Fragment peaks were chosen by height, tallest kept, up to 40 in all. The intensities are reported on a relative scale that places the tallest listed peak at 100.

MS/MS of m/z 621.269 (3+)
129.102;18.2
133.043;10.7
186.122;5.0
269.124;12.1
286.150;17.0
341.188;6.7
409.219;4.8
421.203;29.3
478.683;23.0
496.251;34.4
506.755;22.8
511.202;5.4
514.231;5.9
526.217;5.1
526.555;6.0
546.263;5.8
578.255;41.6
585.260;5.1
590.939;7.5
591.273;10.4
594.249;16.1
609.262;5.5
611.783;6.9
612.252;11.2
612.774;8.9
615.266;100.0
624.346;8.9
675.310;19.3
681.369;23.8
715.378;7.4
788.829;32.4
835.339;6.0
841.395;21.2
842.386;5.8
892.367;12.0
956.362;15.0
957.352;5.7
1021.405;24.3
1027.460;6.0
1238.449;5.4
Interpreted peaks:
409.219: y(3)
496.251: y(4)
624.346: y(5)
681.369: y(6)
341.188: y(6)(2+)
841.395: y(7)
421.203: y(7)(2+)
1027.460: y(9)
514.231: y(9)(2+)
594.249: y(10)(2+)
788.829: y(13)(2+)
578.255: y(14)(3+)
286.150: b(2)
546.263: b(4)
675.310: b(5)
835.339: b(6)
892.367: b(7)
1021.405: b(8)
511.202: b(8)(2+)
1238.449: b(10)
269.124: b(2)-NH3
615.266: precursor-H2O(3+)
186.122: internal-GK
133.043: immonium C(cam)
Best hit: ERPYEC(+57.02)GEC(+57.02)GKSFSR (99%)
Calculated mass: 1860.7883 Da | Bonds covered: 11 of 14 | Order taken from the database: P3-Y4, F13-R15

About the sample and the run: Sample conditions: run type: standard. Fragmentation = HCD. Material: synthetic peptides.